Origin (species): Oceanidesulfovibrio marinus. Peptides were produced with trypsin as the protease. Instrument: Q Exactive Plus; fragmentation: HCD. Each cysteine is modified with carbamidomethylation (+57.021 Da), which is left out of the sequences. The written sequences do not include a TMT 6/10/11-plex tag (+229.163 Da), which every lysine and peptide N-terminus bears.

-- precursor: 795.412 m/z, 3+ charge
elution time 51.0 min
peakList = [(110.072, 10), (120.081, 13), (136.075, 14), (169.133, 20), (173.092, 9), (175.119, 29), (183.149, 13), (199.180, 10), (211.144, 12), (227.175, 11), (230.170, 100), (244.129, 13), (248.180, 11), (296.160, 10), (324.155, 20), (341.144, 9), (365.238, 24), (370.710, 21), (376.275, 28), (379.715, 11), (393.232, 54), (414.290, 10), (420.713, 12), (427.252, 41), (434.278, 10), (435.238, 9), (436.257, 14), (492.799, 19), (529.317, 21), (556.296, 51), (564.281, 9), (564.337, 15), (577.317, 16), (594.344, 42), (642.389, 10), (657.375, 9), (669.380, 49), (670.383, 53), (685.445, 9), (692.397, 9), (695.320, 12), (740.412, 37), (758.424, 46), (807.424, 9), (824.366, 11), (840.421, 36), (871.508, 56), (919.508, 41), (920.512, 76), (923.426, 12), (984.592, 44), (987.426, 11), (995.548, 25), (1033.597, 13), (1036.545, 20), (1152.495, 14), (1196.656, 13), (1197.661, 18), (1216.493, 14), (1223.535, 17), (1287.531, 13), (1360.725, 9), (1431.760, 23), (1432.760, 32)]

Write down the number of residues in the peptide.
Length: 19 residues.

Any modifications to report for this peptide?
Yes, this peptide carries deamidation on N3 and oxidation on M17.

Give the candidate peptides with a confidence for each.
AIN[+0.9840]GATILIANDYEMEM[+15.9949]IR
Posterior probability: 90%

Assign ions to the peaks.
136.075 -> Imm-Y, 175.119 -> y1, 230.170 -> whole tag, 414.290 -> b2, 435.238 -> y3, 529.317 -> b3, 564.281 -> y4, 657.375 -> b5, 695.320 -> y5, 740.412 -> b6-H2O, 758.424 -> b6, 824.366 -> y6, 871.508 -> b7, 923.426 -> y7-CH4SO, 984.592 -> b8, 987.426 -> y7, 1152.495 -> y9-CH4SO, 1216.493 -> y9, 1223.535 -> y10-CH4SO, 1287.531 -> y10